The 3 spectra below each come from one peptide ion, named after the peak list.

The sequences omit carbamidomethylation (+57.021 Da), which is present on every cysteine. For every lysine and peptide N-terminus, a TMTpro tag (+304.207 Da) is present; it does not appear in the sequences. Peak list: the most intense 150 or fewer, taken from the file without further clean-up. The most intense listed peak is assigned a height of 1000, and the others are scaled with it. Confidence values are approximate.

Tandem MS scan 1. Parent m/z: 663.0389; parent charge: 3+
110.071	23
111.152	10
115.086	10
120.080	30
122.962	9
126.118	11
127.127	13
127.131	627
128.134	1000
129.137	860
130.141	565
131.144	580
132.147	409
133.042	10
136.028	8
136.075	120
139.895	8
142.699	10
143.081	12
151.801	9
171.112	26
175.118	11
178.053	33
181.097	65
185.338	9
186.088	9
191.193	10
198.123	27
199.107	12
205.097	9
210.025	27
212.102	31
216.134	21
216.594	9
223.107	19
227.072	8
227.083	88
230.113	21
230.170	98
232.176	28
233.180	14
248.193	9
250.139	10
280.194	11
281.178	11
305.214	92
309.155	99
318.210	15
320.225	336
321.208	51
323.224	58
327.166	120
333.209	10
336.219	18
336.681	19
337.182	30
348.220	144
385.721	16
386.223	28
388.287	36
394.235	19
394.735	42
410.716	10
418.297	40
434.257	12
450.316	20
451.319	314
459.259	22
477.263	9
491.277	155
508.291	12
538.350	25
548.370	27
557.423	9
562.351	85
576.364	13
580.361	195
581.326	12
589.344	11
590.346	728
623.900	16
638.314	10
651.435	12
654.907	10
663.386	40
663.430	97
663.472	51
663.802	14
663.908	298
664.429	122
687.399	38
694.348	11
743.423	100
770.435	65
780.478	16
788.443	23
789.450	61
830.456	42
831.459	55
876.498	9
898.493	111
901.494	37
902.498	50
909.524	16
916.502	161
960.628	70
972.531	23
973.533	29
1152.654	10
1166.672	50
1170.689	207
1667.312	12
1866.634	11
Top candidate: GEVPTQVAASYEK, probability 0.99
Annotated peaks: 451.32 y1, 580.36 y2, 743.42 y3, 830.46 y4, 901.49 y5, 972.53 y6, 491.28 b2, 590.35 b3, 687.40 b4, 788.44 b5, 916.50 b6, 770.44 b5-H2O, 898.49 b6-H2O, 562.35 a3, 115.09 internal-AA-CO, 143.08 internal-AA, 171.11 internal-VA, 181.10 internal-PT-H2O, 199.11 internal-PT, 212.10 internal-TQ-H2O, 230.11 internal-TQ, 309.16 internal-PTQ-H2O, 327.17 internal-PTQ, 136.08 imm(Y), 305.21 whole tag, 126.12 reporter ion, 127.13 reporter ion, 127.13 reporter ion, 128.13 reporter ion, 129.14 reporter ion, 130.14 reporter ion, 131.14 reporter ion, 132.15 reporter ion

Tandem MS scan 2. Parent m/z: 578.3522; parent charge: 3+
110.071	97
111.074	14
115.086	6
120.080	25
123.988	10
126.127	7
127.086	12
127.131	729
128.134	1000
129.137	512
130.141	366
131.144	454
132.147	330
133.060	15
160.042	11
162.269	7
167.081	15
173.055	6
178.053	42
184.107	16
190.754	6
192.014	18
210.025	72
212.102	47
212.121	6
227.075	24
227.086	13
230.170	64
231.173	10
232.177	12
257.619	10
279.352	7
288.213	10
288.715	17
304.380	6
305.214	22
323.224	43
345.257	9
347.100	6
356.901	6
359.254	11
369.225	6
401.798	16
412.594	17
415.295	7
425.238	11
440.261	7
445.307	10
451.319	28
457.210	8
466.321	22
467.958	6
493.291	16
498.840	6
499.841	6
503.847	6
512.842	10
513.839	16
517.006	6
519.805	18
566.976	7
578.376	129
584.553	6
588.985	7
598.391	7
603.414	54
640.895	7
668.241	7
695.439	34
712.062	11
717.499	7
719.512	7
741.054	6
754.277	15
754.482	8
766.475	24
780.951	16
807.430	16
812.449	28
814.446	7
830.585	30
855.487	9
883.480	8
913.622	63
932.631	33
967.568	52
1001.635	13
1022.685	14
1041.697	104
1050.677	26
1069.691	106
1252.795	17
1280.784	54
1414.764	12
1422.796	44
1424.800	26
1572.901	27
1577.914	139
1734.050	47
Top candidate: KDDAPFK, probability 0.85
Annotated peaks: 451.32 y1, 598.39 y2, 695.44 y3, 766.48 y4, 967.57 b3, 519.81 b4^2, 120.08 imm(F), 305.21 whole tag, 126.13 reporter ion, 127.13 reporter ion, 128.13 reporter ion, 129.14 reporter ion, 130.14 reporter ion, 131.14 reporter ion, 132.15 reporter ion

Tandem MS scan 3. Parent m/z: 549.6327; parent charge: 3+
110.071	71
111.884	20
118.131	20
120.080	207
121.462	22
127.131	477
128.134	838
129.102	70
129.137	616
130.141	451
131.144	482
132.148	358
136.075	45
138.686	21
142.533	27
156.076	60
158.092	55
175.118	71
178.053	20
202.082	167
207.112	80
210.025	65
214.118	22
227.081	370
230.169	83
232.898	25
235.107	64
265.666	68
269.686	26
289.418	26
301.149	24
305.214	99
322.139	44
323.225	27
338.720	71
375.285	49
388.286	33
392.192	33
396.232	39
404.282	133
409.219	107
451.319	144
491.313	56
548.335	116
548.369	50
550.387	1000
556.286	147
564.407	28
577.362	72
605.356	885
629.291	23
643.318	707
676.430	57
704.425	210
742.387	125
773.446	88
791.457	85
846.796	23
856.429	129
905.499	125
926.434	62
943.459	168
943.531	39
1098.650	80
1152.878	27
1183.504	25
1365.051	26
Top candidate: VSGGVSNVSFSFR, probability 0.99
Annotated peaks: 175.12 y1, 409.22 y3, 556.29 y4, 643.32 y5, 742.39 y6, 856.43 y7, 943.46 y8, 404.28 b1, 491.31 b2, 605.36 b4, 704.43 b5, 791.46 b6, 905.50 b7, 158.09 y1-NH3, 392.19 y3-NH3, 926.43 y8-NH3, 773.45 b6-H2O, 577.36 a4, 676.43 a5, 202.08 internal-SN, 207.11 internal-SF-CO, 214.12 internal-NV, 235.11 internal-SF, 301.15 internal-VSN, 322.14 internal-SFS, 120.08 imm(F), 305.21 whole tag, 127.13 reporter ion, 128.13 reporter ion, 129.14 reporter ion, 130.14 reporter ion, 131.14 reporter ion, 132.15 reporter ion

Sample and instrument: Protease for the digest: trypsin. Note that the instrument was Orbitrap Exploris 480. Fragments with a clear isotope pattern were recalculated as singly charged ions.